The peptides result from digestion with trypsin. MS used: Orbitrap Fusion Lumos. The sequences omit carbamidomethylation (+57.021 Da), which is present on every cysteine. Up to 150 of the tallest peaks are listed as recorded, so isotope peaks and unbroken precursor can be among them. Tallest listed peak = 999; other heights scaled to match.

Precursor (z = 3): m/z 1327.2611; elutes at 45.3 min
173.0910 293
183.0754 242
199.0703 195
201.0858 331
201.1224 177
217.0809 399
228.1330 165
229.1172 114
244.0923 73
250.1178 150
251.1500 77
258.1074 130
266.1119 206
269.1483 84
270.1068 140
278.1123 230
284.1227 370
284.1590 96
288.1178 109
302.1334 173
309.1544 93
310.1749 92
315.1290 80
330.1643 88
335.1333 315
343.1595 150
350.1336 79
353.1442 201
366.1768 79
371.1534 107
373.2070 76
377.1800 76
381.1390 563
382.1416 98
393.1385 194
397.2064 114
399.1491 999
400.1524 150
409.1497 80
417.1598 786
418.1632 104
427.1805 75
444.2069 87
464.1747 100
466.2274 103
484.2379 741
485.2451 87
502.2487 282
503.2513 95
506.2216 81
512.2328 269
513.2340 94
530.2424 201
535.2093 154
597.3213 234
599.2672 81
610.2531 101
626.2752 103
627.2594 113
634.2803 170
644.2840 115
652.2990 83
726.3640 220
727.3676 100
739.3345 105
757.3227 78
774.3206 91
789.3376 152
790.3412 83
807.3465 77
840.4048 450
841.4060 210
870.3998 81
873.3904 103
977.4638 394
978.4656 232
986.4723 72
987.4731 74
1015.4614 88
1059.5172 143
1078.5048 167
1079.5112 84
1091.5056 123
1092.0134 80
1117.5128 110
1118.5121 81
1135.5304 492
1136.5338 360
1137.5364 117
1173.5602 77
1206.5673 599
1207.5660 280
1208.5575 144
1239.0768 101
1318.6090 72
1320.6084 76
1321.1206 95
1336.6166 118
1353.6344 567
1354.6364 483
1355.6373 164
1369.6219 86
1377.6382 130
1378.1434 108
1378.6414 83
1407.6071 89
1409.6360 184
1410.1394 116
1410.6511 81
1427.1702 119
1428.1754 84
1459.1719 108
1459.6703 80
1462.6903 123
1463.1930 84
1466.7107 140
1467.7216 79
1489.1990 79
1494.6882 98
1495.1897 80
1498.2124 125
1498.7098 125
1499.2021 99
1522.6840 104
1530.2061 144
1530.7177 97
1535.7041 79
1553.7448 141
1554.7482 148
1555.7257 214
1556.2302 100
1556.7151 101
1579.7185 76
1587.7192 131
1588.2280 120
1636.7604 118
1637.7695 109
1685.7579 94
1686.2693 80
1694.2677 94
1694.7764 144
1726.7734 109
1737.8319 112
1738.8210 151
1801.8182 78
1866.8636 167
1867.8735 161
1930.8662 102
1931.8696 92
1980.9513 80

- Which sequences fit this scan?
  EATDINYDAAVNYMLDHIETM[+15.9949]SIFAGTHNELSSYK
Certainty: high
Not ruled out: EATDINYDAAVNYM[+15.9949]LDHIETMSIFAGTHNELSSYK [very low]

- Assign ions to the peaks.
  a2 at 173.0910, b2-H2O at 183.0754, TD-H2O internal at 199.0703, b2 at 201.0858, SI internal at 201.1224, TD internal at 217.0809, IN internal at 228.1330, DI internal at 229.1172, NE internal at 244.0923, NY-CO internal at 250.1178, HI internal at 251.1500, DAA internal at 258.1074, ATD-H2O internal at 270.1068, NY internal at 278.1123, b3-H2O at 284.1227, ATD internal at 288.1178, b3 at 302.1334, y2 at 310.1749, TDI internal at 330.1643, DIN internal at 343.1595, YDA internal at 350.1336, LDH internal at 366.1768, VNY internal at 377.1800, NYD internal at 393.1385, y3 at 397.2064, b4-H2O at 399.1491, b4-H2O 13C at 400.1524, NYM internal at 409.1497, b4 at 417.1598, b4 13C at 418.1632, TDIN internal at 444.2069, NYDA internal at 464.1747, y4-H2O at 466.2274, y4 at 484.2379, y4 13C at 485.2451, a5 at 502.2487, a5 13C at 503.2513, DINY internal at 506.2216, b5-H2O at 512.2328, b5-H2O 13C at 513.2340, b5 at 530.2424, y5 at 597.3213, b6-H2O at 626.2752, b6-NH3 at 627.2594, b6 at 644.2840, y6 at 726.3640, y6 13C at 727.3676, b7-H2O at 789.3376, b7-H2O 13C at 790.3412, b7 at 807.3465, y7 at 840.4048, y7 13C at 841.4060, y8 at 977.4638, y8 13C at 978.4656, y9 at 1078.5048, y9 13C at 1079.5112, y10-H2O at 1117.5128, y10-H2O 13C at 1118.5121, y10 at 1135.5304, y10 13C at 1136.5338, y10 13C2 at 1137.5364, y11 at 1206.5673, y11 13C at 1207.5660, y12-NH3 at 1336.6166, y12 at 1353.6344, y12 13C at 1354.6364, y12 13C2 at 1355.6373, y13 at 1466.7107, y13 13C at 1467.7216, y14 at 1553.7448, y14 13C at 1554.7482, y16-CH4SO at 1737.8319, y16-CH4SO 13C at 1738.8210, y16 at 1801.8182, y17-CH4SO at 1866.8636, y17-CH4SO 13C at 1867.8735, y17 at 1930.8662, y17 13C at 1931.8696